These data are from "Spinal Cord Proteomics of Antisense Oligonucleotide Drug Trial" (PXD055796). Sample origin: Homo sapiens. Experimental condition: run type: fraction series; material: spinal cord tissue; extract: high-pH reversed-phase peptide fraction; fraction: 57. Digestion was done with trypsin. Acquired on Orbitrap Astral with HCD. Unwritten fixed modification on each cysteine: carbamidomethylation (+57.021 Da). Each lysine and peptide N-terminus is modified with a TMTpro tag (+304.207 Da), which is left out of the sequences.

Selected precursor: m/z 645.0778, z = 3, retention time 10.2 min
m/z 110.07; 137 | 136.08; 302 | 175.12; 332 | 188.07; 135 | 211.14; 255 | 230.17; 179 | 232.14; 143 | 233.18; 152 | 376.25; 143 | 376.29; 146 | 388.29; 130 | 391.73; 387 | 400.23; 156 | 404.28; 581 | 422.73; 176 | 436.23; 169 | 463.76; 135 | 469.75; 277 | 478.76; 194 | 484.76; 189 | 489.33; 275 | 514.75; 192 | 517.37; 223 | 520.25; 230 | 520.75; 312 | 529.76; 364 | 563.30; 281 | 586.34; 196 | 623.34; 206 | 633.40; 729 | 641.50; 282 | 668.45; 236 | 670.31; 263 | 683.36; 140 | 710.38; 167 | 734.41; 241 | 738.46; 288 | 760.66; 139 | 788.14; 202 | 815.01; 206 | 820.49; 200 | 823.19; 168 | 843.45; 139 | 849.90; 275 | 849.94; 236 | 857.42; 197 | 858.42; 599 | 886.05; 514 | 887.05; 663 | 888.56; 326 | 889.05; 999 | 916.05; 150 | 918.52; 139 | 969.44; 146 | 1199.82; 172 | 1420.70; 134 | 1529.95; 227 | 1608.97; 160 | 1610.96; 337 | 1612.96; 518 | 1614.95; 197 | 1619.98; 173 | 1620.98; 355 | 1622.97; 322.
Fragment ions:
175.12	y_1
232.14	y_2
376.29	a_1
404.28	b_1
633.40	b_6 2+
668.45	y_6
734.41	b_4
738.46	b_8 2+
1199.82	y_8
1529.95	y_11
Leading candidate: VSGWVKPIIIGR
Probability correct: 99%
Modifications: only the fixed ones | Elemental formula: C79[13C]14H155N19[15N]4O20 | Precursor error: -2.8 ppm | Species: Homo sapiens | Residues the ladder does not order: S2-W4, V5-K6, P7-I8